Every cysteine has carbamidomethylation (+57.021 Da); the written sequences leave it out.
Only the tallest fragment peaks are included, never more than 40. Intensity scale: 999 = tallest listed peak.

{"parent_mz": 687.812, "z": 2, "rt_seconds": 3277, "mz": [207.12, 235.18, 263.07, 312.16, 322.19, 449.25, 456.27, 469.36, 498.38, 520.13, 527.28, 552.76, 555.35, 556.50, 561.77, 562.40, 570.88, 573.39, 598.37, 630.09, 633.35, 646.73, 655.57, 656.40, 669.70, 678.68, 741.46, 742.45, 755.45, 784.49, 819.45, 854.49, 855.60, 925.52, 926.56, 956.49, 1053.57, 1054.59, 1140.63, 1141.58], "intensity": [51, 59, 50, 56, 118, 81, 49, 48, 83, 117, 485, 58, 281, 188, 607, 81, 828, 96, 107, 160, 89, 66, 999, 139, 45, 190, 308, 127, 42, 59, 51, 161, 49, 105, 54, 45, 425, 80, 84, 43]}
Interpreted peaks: 469.36 y3 | 598.37 y4 | 784.49 y5 | 956.49 y7 | 1053.57 y8 | 527.28 y8++ | 1140.63 y9 | 570.88 y9++ | 235.18 b2 | 561.77 y9-H2O++ | 573.39 b6-H2O | 207.12 a2 | 322.19 b3 or y2 | 678.68 precursor-H2O++ | 1054.59 y8 isotope | 1141.58 y9 isotope
Leading candidate: YASPGDWEFFR
Confidence: very strong, 99%
Bonds covered: 6 of 10; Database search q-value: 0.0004; From protein: G domain-containing protein (Tb11.03.0660, Q387K3); Organism: Trypanosoma brucei; Observed mass: 1373.609 Da; Order not fixed by the main ion series: Y1-A2, G5-D6, F9-R11

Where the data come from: Taxonomy: Trypanosoma brucei brucei TREU927. Reduction (TCEP), alkylation (iodoacetamide), Lys-C and trypsin digestion, Sep-Pak tC18 cleanup; LC-MS/MS on LTQ Orbitrap Elite, 120,000 resolution MS1, ion trap fragmentation. Conditions of this sample: strain: TREU927; material: affinity-purified mitoribosomal small subunit assembly intermediate. The protease used was trypsin. Mass spectrometer used: LTQ Orbitrap Elite. Expect fragment mass errors of up to 0.5 m/z.